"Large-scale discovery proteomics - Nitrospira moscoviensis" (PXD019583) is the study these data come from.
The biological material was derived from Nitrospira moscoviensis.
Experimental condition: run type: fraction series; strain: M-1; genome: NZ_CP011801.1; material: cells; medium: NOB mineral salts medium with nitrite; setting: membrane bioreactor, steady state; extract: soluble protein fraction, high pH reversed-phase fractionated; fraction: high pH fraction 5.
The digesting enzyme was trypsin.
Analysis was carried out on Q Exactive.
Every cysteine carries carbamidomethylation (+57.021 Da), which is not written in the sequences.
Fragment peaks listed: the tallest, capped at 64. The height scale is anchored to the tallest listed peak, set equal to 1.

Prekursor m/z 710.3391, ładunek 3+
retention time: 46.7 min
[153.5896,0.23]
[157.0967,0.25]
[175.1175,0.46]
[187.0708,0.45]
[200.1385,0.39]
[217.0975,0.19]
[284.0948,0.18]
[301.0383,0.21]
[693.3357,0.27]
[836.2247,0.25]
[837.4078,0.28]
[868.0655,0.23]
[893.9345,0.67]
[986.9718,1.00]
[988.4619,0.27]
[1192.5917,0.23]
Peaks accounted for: 175.1175 is y1; 693.3357 is y11^2+; 893.9345 is y16^2+; 986.9718 is y18^2+; 157.0967 is b2; 187.0708 is internal GE
Proposed sequence: GVGEGGSTVVWMSHGDRIER
Posterior probability: 60%
Measured neutral mass: 2127.995 Da